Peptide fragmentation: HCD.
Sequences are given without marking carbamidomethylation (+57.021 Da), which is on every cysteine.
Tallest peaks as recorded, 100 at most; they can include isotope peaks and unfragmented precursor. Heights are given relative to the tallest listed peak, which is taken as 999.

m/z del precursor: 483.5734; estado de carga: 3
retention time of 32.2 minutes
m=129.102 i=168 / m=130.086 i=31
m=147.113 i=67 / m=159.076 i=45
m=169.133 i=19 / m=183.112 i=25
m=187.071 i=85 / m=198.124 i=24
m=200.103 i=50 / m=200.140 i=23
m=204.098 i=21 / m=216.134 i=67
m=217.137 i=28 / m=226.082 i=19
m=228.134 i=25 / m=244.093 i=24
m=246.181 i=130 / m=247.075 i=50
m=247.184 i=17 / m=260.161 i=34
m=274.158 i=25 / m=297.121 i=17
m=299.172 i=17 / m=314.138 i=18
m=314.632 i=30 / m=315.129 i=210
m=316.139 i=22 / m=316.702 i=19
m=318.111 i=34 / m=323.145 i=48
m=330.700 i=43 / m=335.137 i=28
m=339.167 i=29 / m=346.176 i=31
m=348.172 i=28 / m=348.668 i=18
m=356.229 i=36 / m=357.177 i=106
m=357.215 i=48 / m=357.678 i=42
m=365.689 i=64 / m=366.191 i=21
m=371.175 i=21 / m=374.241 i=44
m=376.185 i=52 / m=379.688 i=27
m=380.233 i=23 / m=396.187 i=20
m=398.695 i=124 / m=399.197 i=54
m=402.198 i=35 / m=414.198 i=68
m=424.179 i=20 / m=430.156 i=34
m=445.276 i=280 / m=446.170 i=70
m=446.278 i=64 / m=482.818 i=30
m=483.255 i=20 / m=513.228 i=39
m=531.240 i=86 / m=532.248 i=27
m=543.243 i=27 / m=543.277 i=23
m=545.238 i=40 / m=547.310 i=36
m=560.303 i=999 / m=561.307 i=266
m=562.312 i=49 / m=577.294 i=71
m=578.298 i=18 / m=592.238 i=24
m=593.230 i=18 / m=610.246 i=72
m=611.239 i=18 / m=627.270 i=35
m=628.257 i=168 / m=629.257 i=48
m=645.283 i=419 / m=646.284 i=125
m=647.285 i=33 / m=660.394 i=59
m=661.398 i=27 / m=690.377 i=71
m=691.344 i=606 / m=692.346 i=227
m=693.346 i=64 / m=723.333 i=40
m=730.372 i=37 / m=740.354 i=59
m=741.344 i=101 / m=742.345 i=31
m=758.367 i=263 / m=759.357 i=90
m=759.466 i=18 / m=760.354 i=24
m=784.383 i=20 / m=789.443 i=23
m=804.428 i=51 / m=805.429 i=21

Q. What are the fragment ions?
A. 129.102 is y1-18 | 130.086 is y1-17 | 147.113 is y1 | 159.076 is int(GE-28) | 187.071 is int(GE) | 198.124 is b2-18 | 200.103 is int(AQ) | 200.140 is int(NL-28) | 216.134 is b2 | 226.082 is int(EN-18) | 228.134 is int(NL) | 244.093 is int(EN) | 246.181 is y2 | 247.075 is int(MD) | 247.184 is y2 isotope | 299.172 is int(AQV) | 314.138 is b6-18^2 | 314.632 is b6-17^2 | 315.129 is int(DAQ) | 318.111 is int(MDA) | 323.145 is b6^2 | 339.167 is int(ENL-18) | 346.176 is y6^2 | 356.229 is y3-18 | 357.177 is int(ENL) | 357.215 is y3-17 | 371.175 is b7-17^2 | 374.241 is y3 | 379.688 is b7^2 | 402.198 is b4 | 414.198 is int(DAQV) | 430.156 is int(GEEN) | 445.276 is y4 | 446.170 is int(MDAQ) | 446.278 is y4 isotope | 513.228 is b5-18 | 531.240 is b5 | 532.248 is b5 isotope | 543.277 is y5-17 | 560.303 is y5 | 561.307 is y5 isotope | 562.312 is y5 2nd isotope | 627.270 is b6-18 | 628.257 is b6-17 | 629.257 is b6-17 isotope | 645.283 is b6 | 646.284 is b6 isotope | 647.285 is b6 2nd isotope | 691.344 is y6 | 692.346 is y6 isotope | 693.346 is y6 2nd isotope | 730.372 is a7 | 740.354 is b7-18 | 741.344 is b7-17 | 742.345 is b7-17 isotope | 758.367 is b7 | 804.428 is y7 | 805.429 is y7 isotope

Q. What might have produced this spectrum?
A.
* SKGEENLMDAQVK	99%

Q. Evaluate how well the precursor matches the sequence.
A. The calculated m/z equals 483.5732; accordingly, the error equals +0.5 ppm.

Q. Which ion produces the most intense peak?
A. m/z 560.303 is identified as y5, representing the last 5 residues (DAQVK), charge 1+.

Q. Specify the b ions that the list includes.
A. b2, b4, b5, b6 and b7.